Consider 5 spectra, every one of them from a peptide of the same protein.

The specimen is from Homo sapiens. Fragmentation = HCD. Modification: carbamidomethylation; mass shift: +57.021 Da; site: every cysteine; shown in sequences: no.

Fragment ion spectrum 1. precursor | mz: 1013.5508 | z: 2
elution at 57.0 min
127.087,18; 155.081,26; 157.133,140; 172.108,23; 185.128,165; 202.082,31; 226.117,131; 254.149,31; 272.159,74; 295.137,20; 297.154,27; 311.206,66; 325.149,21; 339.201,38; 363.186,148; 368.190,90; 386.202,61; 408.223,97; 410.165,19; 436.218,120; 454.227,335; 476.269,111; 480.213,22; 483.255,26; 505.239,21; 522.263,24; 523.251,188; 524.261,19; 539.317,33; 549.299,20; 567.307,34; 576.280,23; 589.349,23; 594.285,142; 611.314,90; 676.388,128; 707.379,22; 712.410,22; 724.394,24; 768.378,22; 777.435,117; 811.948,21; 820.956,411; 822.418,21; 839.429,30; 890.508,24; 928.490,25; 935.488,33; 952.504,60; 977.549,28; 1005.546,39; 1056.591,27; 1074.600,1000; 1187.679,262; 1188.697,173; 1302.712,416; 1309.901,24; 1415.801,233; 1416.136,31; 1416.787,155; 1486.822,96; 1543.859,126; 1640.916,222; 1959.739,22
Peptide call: ALSNPGALDLPSLTSLLSEK
Reliability: 99%
Annotated peaks: y3 at 363.186; y4 at 476.269; y5 at 589.349; y6 at 676.388; y7 at 777.435; y8 at 890.508; y9 at 977.549; y10 at 1074.600; y11 at 1187.679; y12 at 1302.712; y13 at 1415.801; y14 at 1486.822; y15 at 1543.859; y16 at 1640.916; y16²⁺ at 820.956; b2 at 185.128; b3 at 272.159; b4 at 386.202; b5 at 483.255; b7 at 611.314; b8 at 724.394; b9 at 839.429; b10 at 952.504; y10-H2O at 1056.591; y16-H2O²⁺ at 811.948; b3-H2O at 254.149; b4-H2O at 368.190; b6-H2O at 522.263; b6-NH3 at 523.251; b7-NH3 at 594.285; b8-NH3 at 707.379; b10-NH3 at 935.488; a2 at 157.133; int PG-CO at 127.087; int PG at 155.081; int SN at 202.082; int PGA at 226.117; int PGAL at 339.201; int PGALD at 454.227

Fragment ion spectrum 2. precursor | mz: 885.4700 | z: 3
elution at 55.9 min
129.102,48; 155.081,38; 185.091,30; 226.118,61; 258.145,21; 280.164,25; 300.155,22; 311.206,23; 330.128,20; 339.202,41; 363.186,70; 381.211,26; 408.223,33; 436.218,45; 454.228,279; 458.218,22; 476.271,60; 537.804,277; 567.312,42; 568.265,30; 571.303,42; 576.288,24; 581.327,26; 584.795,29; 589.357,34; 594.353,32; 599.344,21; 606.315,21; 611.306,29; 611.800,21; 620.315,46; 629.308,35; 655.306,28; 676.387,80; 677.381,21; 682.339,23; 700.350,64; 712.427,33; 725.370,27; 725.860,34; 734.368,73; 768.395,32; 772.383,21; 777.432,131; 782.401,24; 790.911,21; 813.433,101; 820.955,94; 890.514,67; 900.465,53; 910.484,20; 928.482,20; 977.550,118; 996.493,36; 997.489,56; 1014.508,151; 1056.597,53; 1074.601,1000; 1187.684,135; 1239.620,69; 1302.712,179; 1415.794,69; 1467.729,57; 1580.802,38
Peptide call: LEKEEALSNPGALDLPSLTSLLSEK
Reliability: 99%
Annotated peaks: y3 at 363.186; y4 at 476.271; y5 at 589.357; y6 at 676.387; y7 at 777.432; y8 at 890.514; y9 at 977.550; y10 at 1074.601; y10²⁺ at 537.804; y11 at 1187.684; y12 at 1302.712; y13 at 1415.794; y16²⁺ at 820.955; b5 at 629.308; b6 at 700.350; b7 at 813.433; b8 at 900.465; b9 at 1014.508; b11²⁺ at 584.795; b12 at 1239.620; b12²⁺ at 620.315; b14 at 1467.729; b14²⁺ at 734.368; b15 at 1580.802; b15²⁺ at 790.911; y1-H2O at 129.102; y2-H2O at 258.145; y10-H2O at 1056.597; b5-H2O at 611.306; b6-H2O at 682.339; b9-H2O at 996.493; b9-NH3 at 997.489; b12-NH3²⁺ at 611.800; b14-NH3²⁺ at 725.860; b15-NH3²⁺ at 782.401; int PG at 155.081; int PS at 185.091; int PGA at 226.118; int ALD at 300.155; int EEA at 330.128; int PGAL at 339.202; int PGALD at 454.228; int PGALDL at 567.312

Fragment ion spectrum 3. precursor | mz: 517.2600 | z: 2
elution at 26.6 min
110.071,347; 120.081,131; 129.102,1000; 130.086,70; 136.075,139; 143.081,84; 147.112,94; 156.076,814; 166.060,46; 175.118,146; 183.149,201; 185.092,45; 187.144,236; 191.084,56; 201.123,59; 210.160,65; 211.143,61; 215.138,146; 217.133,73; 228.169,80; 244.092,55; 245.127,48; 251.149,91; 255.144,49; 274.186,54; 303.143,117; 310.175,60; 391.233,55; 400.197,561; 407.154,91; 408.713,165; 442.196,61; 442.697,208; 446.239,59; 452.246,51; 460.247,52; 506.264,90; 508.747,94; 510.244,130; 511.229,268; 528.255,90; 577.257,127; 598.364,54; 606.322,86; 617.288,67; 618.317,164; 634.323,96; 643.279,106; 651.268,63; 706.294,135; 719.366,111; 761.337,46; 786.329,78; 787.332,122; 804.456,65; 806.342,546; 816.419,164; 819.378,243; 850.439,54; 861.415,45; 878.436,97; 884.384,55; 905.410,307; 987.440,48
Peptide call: KVYDQPFH
Reliability: 99%
Annotated peaks: y1 at 156.076; y2 at 303.143; y3 at 400.197; y4 at 528.255; y5 at 643.279; y6 at 806.342; y7 at 905.410; b2 at 228.169; b3 at 391.233; b4 at 506.264; b5 at 634.323; b7 at 878.436; y4-H2O at 510.244; y4-NH3 at 511.229; b2-H2O at 210.160; b2-NH3 at 211.143; b5-NH3 at 617.288; b7-NH3 at 861.415; a5 at 606.322; a7 at 850.439; precursor-NH3²⁺ at 508.747; int PF-CO at 217.133; int DQ at 244.092; int PF at 245.127; int YDQ at 407.154; imm H at 110.071; imm F at 120.081; imm Y at 136.075

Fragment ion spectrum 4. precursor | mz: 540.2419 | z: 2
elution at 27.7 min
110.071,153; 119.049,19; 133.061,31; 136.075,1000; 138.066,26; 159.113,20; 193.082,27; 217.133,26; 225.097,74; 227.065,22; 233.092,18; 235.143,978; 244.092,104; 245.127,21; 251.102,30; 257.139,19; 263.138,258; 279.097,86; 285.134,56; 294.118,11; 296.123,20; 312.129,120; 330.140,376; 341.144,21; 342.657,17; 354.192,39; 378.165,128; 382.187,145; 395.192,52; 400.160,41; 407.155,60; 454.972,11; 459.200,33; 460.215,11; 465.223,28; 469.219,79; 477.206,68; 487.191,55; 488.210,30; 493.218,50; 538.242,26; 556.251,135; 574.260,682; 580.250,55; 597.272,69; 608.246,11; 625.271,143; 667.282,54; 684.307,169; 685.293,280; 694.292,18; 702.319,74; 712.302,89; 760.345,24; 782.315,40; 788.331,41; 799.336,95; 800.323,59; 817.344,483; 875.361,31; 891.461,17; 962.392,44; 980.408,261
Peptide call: VYDQPFHSS
Reliability: 99%
Annotated peaks: y2 at 193.082; y3 at 330.140; y4 at 477.206; y5 at 574.260; y6 at 702.319; y7 at 817.344; y8 at 980.408; b2 at 263.138; b3 at 378.165; y3-H2O at 312.129; y4-H2O at 459.200; y5-H2O at 556.251; y6-H2O at 684.307; y6-NH3 at 685.293; y6-H2O²⁺ at 342.657; y7-H2O at 799.336; y7-NH3 at 800.323; y8-H2O at 962.392; b2-H2O at 245.127; b4-H2O at 488.210; a2 at 235.143; int HS at 225.097; int DQ at 244.092; int YD-CO at 251.102; int FH-CO at 257.139; int YD at 279.097; int FH at 285.134; int DQP at 341.144; int PFH at 382.187; int YDQ at 407.155; int PFHS at 469.219; imm H at 110.071; imm Y at 136.075

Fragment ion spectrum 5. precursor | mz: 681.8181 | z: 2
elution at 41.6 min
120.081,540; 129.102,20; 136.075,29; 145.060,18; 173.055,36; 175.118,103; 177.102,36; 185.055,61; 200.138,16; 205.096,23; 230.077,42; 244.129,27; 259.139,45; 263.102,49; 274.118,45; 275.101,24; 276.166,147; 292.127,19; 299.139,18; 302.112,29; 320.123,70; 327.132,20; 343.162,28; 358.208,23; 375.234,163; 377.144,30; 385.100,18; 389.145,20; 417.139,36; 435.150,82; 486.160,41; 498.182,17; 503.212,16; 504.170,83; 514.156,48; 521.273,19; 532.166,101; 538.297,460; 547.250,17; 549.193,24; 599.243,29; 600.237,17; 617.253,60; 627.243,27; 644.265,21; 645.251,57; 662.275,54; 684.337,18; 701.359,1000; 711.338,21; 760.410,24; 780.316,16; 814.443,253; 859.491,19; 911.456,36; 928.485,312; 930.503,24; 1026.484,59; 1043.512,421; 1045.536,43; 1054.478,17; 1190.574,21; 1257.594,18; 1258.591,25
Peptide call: DGFDNLYYVTR
Reliability: 99%
Annotated peaks: y1 at 175.118; y2 at 276.166; y3 at 375.234; y4 at 538.297; y5 at 701.359; y6 at 814.443; y7 at 928.485; y8 at 1043.512; y9 at 1190.574; b2 at 173.055; b3 at 320.123; b4 at 435.150; b5 at 549.193; b6 at 662.275; y2-NH3 at 259.139; y3-NH3 at 358.208; y4-NH3 at 521.273; y5-NH3 at 684.337; y7-NH3 at 911.456; y8-NH3 at 1026.484; b3-H2O at 302.112; b4-H2O at 417.139; b5-NH3 at 532.166; b6-H2O at 644.265; b6-NH3 at 645.251; a2 at 145.060; a3 at 292.127; int GF-CO at 177.102; int GF at 205.096; int DN at 230.077; int FD at 263.102; int YY-CO at 299.139; int YY at 327.132; int DNL at 343.162; int FDN at 377.144; imm F at 120.081; imm Y at 136.075

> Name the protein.
CST complex subunit STN1 (STN1, Q9H668).

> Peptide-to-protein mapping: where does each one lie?
KVYDQPFH (176-183), VYDQPFHSS (177-185), LEKEEALSNPGALDLPSLTSLLSEK (187-211), ALSNPGALDLPSLTSLLSEK (192-211), DGFDNLYYVTR (285-295).

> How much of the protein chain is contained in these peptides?
Together they cover 46 out of 368 residues (12%).